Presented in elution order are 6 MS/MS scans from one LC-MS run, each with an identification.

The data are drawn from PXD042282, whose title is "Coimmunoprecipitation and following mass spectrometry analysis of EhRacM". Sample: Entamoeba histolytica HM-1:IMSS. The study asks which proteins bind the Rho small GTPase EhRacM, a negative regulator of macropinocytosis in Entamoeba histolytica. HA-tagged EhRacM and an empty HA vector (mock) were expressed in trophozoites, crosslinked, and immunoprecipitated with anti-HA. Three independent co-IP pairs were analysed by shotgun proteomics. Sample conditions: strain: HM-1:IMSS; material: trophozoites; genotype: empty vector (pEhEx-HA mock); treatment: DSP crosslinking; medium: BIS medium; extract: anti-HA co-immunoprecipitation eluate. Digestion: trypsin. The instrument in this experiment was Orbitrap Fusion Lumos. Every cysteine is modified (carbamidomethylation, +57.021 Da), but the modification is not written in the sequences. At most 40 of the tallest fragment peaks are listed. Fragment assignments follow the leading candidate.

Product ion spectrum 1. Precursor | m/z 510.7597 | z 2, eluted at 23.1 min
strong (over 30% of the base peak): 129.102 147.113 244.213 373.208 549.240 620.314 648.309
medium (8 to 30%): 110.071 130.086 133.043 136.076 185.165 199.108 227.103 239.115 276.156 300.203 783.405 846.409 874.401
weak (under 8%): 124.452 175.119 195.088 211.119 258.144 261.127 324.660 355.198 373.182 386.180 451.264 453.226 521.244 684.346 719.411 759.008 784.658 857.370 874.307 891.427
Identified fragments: 147.11 (y1 +K); 276.16 (y2 +E); 373.21 (y3 +P); 386.18 (b3 +RDN); 549.24 (b4 +Y); 648.31 (b5 +V); 324.66 (b5²⁺); 373.18 (b6²⁺ +P); 874.40 (b7 +E); 129.10 (y1-H2O); 130.09 (y1-NH3); 258.14 (y2-H2O); 355.20 (y3-H2O); 846.41 (y7-H2O); 857.37 (b7-NH3); 521.24 (a4); 620.31 (a5); 199.11 (internal-PE-CO); 227.10 (internal-PE); 136.08 (Y immonium)
Leading candidate: RDNYVPEK, confident
Modified residues: none
Mass error: +1.2 ppm
Backbone bonds with an ion: 5 of 7
Precursor neutral mass: 1019.505 Da

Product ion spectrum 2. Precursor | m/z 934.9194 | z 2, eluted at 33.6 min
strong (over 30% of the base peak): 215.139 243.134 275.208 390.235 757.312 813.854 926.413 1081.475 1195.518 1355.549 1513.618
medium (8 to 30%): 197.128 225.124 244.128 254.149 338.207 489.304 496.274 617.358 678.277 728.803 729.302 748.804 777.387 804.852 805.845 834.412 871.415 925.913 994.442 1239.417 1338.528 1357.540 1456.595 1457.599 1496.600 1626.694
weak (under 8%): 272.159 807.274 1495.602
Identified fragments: 275.21 (y2 +KK); 390.24 (y3 +D); 489.30 (y4 +V); 617.36 (y5 +Q); 777.39 (y6 +C); 834.41 (y7 +G); 994.44 (y8 +C); 1081.48 (y9 +S); 1195.52 (y10 +N); 1355.55 (y11 +C); 678.28 (y11²⁺); 1456.60 (y12 +T); 728.80 (y12²⁺); 1513.62 (y13 +G); 757.31 (y13²⁺); 1626.69 (y14 +L); 813.85 (y14²⁺); 243.13 (b2 +EI); 1338.53 (y11-NH3); 1495.60 (y13-H2O); 1496.60 (y13-NH3); 748.80 (y13-NH3²⁺); 804.85 (y14-H2O²⁺); 225.12 (b2-H2O); 338.21 (b3-H2O); 496.27 (b5-H2O); 215.14 (a2); 925.91 (parent-H2O²⁺); 244.13 (internal-DK); 254.15 (internal-LGT-H2O); 272.16 (internal-LGT); 729.30 (y12²⁺+i); 926.41 (parent-H2O²⁺+i); 1457.60 (y12+i)
Leading candidate: EILGTCNSCGCQVDKK, confident
Modified residues: only the fixed ones
Mass error: +0.9 ppm
Backbone bonds with an ion: 13 of 15
Precursor neutral mass: 1867.824 Da

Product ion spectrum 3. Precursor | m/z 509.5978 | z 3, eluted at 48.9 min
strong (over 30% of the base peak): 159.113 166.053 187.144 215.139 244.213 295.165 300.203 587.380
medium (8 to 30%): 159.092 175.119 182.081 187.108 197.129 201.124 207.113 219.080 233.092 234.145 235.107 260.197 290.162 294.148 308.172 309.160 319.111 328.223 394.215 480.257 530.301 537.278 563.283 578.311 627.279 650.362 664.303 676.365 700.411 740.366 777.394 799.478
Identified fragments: 294.15 (y2 +M(ox)K); 627.28 (y5 +GEF); 740.37 (y6 +I); 308.17 (b3 +GLH); 480.26 (b5 +TA); 537.28 (b6 +G); 650.36 (b7 +I); 394.22 (b8²⁺ +H); 563.28 (y5-CH4SO); 676.37 (y6-CH4SO); 290.16 (b3-H2O)
Leading candidate: GLHTAGIHIGEFM(ox)K, fairly confident
Modified residues: oxidation on M13
Mass error: +0.3 ppm
Backbone bonds with an ion: 7 of 13
Precursor neutral mass: 1525.772 Da

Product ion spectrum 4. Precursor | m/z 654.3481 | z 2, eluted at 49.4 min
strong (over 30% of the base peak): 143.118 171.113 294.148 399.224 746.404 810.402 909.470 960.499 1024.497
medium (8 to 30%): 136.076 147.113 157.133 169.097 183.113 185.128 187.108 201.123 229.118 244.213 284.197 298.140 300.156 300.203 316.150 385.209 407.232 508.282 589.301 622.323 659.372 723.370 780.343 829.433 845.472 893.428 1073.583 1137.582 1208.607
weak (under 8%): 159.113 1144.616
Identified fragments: 147.11 (y1 +K); 294.15 (y2 +M(ox)); 407.23 (y3 +I); 508.28 (y4 +T); 622.32 (y5 +N); 723.37 (y6 +T); 810.40 (y7 +S); 909.47 (y8 +V); 1024.50 (y9 +D); 1137.58 (y10 +L); 171.11 (b2 +VA); 284.20 (b3 +L); 399.22 (b4 +D); 659.37 (y6-CH4SO); 746.40 (y7-CH4SO); 845.47 (y8-CH4SO); 960.50 (y9-CH4SO); 1073.58 (y10-CH4SO); 1144.62 (y11-CH4SO); 143.12 (a2); 157.13 (internal-AL-CO); 159.11 (internal-VS-CO); 169.10 (internal-VS-H2O); 185.13 (internal-AL); 187.11 (internal-VS); 201.12 (internal-LD-CO); 229.12 (internal-LD); 300.16 (internal-ALD)
Leading candidate: VALDVSTNTIM(ox)K, confident
Modified residues: oxidation on M11
Mass error: +1.1 ppm
Backbone bonds with an ion: 10 of 11
Precursor neutral mass: 1306.682 Da

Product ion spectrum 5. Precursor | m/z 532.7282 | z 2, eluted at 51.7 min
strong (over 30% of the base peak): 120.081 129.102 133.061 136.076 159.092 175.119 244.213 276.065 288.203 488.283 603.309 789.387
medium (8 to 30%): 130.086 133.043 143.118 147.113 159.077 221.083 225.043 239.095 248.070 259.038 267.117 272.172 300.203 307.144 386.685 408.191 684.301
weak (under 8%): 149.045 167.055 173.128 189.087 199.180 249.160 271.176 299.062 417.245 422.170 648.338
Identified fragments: 175.12 (y1 +R); 288.20 (y2 +I); 417.25 (y3 +E); 488.28 (y4 +A); 603.31 (y5 +D); 789.39 (y6 +W); 276.07 (b2 +DC); 271.18 (y2-NH3); 386.69 (y6-NH3²⁺); 248.07 (a2); 133.04 (C(cam) immonium); 159.09 (W immonium)
Leading candidate: DCWDAEIR, confident
Modified residues: only the fixed ones
Mass error: +2.4 ppm
Backbone bonds with an ion: 6 of 7
Precursor neutral mass: 1063.442 Da

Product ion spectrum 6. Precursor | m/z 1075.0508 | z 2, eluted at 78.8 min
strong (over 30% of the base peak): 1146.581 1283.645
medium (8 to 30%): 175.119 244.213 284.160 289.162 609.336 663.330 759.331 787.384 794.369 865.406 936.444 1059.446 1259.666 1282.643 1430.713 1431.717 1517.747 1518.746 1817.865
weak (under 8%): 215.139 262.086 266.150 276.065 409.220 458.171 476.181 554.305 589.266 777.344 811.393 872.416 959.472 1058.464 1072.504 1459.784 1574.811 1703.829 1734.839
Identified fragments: 663.33 (y6); 794.37 (y7 +M); 865.41 (y8 +A); 936.44 (y9 +A); 1146.58 (y11 +PI); 1259.67 (y12 +L); 1459.78 (y14 +SL); 1574.81 (y15 +D); 1734.84 (y16 +C); 215.14 (b2 +IT); 777.34 (b7); 959.47 (y18-NH3²⁺); 284.16 (b3-H2O); 759.33 (b7-H2O); 872.42 (b8-H2O); 276.07 (internal-CD); 476.18 (internal-SICD)
Leading candidate: ITSICDSLLPIAAMNTETAK, confident
Modified residues: only the fixed ones
Mass error: +3.0 ppm
Backbone bonds with an ion: 11 of 19
Precursor neutral mass: 2148.087 Da
Probable co-eluting peptide: ALM(ox)NGQSFPINFSDSISFR (2+, m/z 1074.02): 175.12 (y1); 409.22 (y3); 609.34 (y5); 811.39 (y7); 1072.50 (y9); 1282.64 (y11)